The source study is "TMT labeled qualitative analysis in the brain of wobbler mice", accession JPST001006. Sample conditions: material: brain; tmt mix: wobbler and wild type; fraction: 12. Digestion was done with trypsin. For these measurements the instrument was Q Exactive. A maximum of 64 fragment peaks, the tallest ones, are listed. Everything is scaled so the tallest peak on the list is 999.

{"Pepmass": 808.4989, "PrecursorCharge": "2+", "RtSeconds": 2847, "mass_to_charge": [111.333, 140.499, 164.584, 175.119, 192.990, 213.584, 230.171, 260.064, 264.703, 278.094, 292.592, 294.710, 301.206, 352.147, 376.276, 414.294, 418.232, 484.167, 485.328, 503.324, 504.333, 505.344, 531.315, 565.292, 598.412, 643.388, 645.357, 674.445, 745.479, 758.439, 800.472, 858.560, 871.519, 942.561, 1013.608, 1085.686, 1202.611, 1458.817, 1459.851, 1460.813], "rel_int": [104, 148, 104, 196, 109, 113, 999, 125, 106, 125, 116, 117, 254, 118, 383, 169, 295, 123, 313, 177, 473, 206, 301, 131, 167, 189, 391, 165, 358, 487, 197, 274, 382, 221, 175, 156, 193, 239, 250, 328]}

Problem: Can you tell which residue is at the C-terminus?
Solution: The residue is lysine (K).

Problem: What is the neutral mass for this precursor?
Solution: Result 1614.983 Da; calc: (m/z − 1.00728) × 2.

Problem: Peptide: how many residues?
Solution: Residues: 11.

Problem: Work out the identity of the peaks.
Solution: 376.276 is y1, 504.333 is y2, 674.445 is y4, 745.479 is y5, 858.560 is y6, 1085.686 is y8, 418.232 is b2, 531.315 is b3, 645.357 is b4, 758.439 is b5, 871.519 is b6, 942.561 is b7, 1013.608 is b8, 503.324 is a3, 230.171 is tag ion

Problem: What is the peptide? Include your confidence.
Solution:
#1 [TMT6plex]-GMINIIAAVQK[TMT6plex]	0.99

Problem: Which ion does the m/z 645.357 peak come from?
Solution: The peak at m/z 645.357 is assigned to b4, which represents the first 4 residues (GMIN), charge 1+.

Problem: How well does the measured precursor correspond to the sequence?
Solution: We calculate m/z 808.5021, so the error is -4.0 ppm.